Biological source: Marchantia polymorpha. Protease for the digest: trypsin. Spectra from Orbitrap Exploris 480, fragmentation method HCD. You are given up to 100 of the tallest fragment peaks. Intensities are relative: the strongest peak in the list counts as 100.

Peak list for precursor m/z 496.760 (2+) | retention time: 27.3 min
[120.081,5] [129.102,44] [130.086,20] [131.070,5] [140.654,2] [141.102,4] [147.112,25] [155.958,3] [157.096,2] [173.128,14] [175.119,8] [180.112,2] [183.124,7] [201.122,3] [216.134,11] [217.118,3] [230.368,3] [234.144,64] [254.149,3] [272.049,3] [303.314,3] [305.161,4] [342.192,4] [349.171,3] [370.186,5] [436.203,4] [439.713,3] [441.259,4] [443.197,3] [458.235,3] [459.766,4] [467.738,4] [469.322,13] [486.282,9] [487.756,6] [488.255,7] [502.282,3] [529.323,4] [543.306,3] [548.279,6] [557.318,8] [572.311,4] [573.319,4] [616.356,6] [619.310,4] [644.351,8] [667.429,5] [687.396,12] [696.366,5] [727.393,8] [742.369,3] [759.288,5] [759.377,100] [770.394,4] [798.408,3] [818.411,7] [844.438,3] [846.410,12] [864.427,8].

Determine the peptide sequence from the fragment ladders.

Precursor m/z 496.760, charge 2+, neutral mass 991.505 Da.

y-ion series, C-terminus onward, starting at 19.018 (water plus a proton):
y1 147.112: +128.094 = K
y2 234.144: +87.032 = S
y3 349.171: +115.027 = D
y4 436.203: +87.032 = S
Last y ion to MH+: 556.31 = unidentified residues

b series, N-terminal residue first, counted from a proton (1.007):
b1 183.124: +182.117 = R with the terminal +26.02
b? 486.282: +303.158 = tentatively F + R, order unknown
b? 557.318: +71.036 = A
b? 644.351: +87.033 = S
b? 759.377: +115.026 = D
b? 846.410: +87.033 = S
From the last b ion to the whole peptide (MH+, less water): 128.09 = K

That gives (+26)-R[303.158 Da]ASDSK; these steps do not settle the rest.

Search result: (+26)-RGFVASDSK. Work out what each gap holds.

GFV weighs 303.158, for the gap of 303.158.
Calculated mass 991.509 Da; observed 991.505 Da.

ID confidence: strong
Peak labels:
  120.081 immonium F
  129.102 y1-H2O
  130.086 y1-NH3
  147.112 y1
  183.124 b1
  216.134 y2-H2O
  217.118 y2-NH3
  234.144 y2
  349.171 y3
  370.186 b3-NH3
  436.203 y4
  486.282 b4
  487.756 precursor-H2O++
  529.323 a5
  557.318 b5
  616.356 a6
  644.351 b6
  759.377 b7
  818.411 a8
  846.410 b8